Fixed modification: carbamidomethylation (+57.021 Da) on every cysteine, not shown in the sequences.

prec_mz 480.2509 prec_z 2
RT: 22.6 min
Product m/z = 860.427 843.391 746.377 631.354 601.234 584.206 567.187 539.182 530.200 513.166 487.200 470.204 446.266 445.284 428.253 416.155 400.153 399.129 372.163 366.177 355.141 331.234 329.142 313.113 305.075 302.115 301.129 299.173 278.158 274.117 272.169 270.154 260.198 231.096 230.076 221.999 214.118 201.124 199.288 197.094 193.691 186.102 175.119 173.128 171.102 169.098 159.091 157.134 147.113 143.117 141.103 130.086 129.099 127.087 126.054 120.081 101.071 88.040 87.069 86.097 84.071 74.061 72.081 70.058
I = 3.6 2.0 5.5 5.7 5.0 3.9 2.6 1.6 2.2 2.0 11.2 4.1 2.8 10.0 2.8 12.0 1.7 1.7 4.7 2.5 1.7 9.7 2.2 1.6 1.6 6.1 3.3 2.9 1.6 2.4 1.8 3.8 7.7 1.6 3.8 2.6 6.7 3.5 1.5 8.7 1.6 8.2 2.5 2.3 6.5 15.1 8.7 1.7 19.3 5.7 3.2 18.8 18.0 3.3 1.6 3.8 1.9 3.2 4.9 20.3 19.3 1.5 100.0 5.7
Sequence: VNDWNAIK [99%]
Modifications: none
Chemical formula: C43H66N12O13
Calculated mass: 958.4872 Da
Matched intensity: 61%
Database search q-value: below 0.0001
From protein: Formate acetyltransferase (pflB, A0A0H2ZQE4)
Species: Streptococcus pneumoniae
Annotation: Imm-V = 72.081; Imm-L/I = 86.097; Imm-D = 88.040; y1-NH3 = 130.086; y1 = 147.113; Imm-W = 159.091; b2-NH3 = 197.094; b2 = 214.118; internal ND = 230.076; y2 = 260.198; internal DW-CO = 274.117; internal NAI = 299.173; internal WN = 301.129; internal DW = 302.115; b3 = 329.142; y3 = 331.234; internal NDW = 416.155; y4-NH3 = 428.253; y4 = 445.284; internal NDWN = 530.200; y5 = 631.354; y6 = 746.377; y7-NH3 = 843.391; y7 = 860.427

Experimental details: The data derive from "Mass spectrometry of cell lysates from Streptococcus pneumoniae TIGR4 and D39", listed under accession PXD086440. Species in the dataset: Streptococcus pneumoniae TIGR4 and Streptococcus pneumoniae D39. Conditions of this sample: strain: TIGR4; genotype: wild type; material: cell lysate; extract: size-exclusion fractions 4-5, >10 kDa, SDS-PAGE band. For digestion, trypsin was used. The mass spectrometer used for acquisition was Q Exactive HF.